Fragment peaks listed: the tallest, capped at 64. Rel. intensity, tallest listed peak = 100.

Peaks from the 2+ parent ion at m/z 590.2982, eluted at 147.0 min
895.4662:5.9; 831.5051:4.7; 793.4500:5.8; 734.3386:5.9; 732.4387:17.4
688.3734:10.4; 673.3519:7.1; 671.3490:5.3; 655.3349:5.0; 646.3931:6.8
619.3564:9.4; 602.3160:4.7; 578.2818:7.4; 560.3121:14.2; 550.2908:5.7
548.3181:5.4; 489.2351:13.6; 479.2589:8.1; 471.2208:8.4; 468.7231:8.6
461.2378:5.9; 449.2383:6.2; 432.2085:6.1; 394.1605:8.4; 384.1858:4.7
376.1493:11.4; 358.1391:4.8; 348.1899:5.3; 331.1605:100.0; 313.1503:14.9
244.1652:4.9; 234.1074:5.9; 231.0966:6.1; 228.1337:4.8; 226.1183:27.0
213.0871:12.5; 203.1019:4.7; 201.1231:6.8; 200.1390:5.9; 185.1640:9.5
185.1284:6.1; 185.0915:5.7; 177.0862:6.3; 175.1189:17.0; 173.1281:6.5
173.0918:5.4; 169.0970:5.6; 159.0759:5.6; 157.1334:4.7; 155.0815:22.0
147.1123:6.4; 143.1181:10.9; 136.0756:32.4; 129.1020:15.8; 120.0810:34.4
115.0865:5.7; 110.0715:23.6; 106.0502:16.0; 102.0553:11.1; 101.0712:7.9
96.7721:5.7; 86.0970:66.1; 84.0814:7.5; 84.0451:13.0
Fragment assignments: 106.0502 -> y1; 177.0862 -> y2; 234.1074 -> y3; 331.1605 -> y4; 432.2085 -> y5; 489.2351 -> y6; 602.3160 -> y7; 673.3519 -> y8; 231.0966 -> b2; 394.1605 -> b3; 578.2818 -> b5; 159.0759 -> y2-H2O; 313.1503 -> y4-H2O; 471.2208 -> y6-H2O; 655.3349 -> y8-H2O; 213.0871 -> b2-H2O; 376.1493 -> b3-H2O; 102.0553 -> a1; 203.1019 -> a2; 550.2908 -> a5; 155.0815 -> int. PG; 157.1334 -> int. LA-CO; 185.1284 -> int. LA; 226.1183 -> int. PGA; 348.1899 -> int. YLA; 449.2383 -> int. TYLA; 84.0451 -> immonium E-H2O; 86.0970 -> immonium L/I; 136.0756 -> immonium Y
Possible sequences:
1. ETYLALGTPGAS (99%)
Modifications: none
Monoisotopic mass: 1178.5819 Da
Intensity explained: 59%
Cleavages seen: 10 of 11
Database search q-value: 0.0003
Neutral mass: 1178.582 Da
Termini: one end was not made by the enzyme
Residues whose order the peaks leave open: E1-T2

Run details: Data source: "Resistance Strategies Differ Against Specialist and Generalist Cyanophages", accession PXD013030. Conditions of this sample: organism: Synechococcus; treatment: cyanophage infection. Protease: trypsin. Measured on Q Exactive (HCD).